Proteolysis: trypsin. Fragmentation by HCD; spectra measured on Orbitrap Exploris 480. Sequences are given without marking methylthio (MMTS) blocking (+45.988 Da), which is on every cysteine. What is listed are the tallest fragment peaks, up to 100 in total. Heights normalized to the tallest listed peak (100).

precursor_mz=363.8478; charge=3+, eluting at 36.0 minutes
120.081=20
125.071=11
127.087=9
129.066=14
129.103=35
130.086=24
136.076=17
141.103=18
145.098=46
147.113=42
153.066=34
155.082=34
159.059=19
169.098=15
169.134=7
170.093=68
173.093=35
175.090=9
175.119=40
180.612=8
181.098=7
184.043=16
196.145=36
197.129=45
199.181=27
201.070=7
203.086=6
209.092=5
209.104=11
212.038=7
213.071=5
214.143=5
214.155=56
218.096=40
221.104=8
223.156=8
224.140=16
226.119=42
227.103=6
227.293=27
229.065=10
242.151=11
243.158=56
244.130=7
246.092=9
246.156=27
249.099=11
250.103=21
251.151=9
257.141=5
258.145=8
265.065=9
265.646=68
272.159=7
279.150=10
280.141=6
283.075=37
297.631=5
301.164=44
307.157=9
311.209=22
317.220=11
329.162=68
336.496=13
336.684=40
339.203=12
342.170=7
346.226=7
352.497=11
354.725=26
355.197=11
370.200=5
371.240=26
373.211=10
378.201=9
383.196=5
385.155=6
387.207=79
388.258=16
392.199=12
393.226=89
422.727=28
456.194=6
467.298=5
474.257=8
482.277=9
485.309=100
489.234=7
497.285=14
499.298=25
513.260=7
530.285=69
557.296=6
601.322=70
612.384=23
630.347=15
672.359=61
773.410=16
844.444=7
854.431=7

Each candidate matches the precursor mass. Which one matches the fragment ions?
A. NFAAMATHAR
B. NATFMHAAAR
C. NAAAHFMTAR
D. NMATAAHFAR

NMATAAHFAR, labeled D.

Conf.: 99%
Interpreted peaks:
- immonium F, 120.081
- y1, 175.119
- a2, 218.096
- int. ATA-H2O, 226.119
- b2-NH3, 229.065
- int. ATA, 244.130
- b2, 246.092
- y2, 246.156
- y4^2+, 265.646
- int. AAH, 280.141
- y5^2+, 301.164
- y6^2+, 336.684
- y7-H2O^2+, 378.201
- y7^2+, 387.207
- y3, 393.226
- y8^2+, 422.727
- y4-NH3, 513.260
- y4, 530.285
- y5, 601.322
- y6, 672.359
- y7, 773.410
- y8, 844.444